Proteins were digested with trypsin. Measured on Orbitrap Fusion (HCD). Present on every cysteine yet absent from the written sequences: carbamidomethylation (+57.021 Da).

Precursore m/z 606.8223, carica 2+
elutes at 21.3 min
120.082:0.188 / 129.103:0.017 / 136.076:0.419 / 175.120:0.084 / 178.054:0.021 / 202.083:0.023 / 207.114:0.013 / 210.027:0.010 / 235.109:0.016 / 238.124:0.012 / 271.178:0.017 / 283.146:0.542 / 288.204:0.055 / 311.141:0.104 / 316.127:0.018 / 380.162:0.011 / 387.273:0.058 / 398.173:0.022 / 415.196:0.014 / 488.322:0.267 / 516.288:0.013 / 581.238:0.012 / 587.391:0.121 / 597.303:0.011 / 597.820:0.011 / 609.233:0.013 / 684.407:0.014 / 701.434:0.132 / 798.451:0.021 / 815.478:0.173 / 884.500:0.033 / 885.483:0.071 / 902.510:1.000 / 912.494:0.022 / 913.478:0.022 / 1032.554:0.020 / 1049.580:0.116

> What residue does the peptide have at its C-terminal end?
R, that is, arginine.

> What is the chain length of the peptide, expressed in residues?
Number of residues: 10.

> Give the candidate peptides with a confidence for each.
* YFSNNVTVIR [99%]

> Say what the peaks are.
120.082 [imm F] | 136.076 [imm Y] | 175.120 [y1] | 202.083 [internal SN] | 207.114 [internal FS-CO] | 235.109 [internal FS] | 271.178 [y2-NH3] | 283.146 [a2] | 288.204 [y2] | 311.141 [b2] | 316.127 [internal SNN] | 380.162 [b3-H2O] | 387.273 [y3] | 398.173 [b3] | 415.196 [internal SNNV] | 488.322 [y4] | 516.288 [y9-H2O²⁺] | 587.391 [y5] | 597.820 [p-H2O²⁺] | 609.233 [b5-NH3] | 684.407 [y6-NH3] | 701.434 [y6] | 798.451 [y7-NH3] | 815.478 [y7] | 884.500 [y8-H2O] | 885.483 [y8-NH3] | 902.510 [y8] | 1032.554 [y9-NH3] | 1049.580 [y9]

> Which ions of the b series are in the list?
b2 and b3.

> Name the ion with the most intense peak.
The identity of the m/z 902.510 peak is y8: the last 8 residues (SNNVTVIR), charge 1+.

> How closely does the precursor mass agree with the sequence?
The m/z should be 606.8222 in theory, so the error is +0.1 ppm.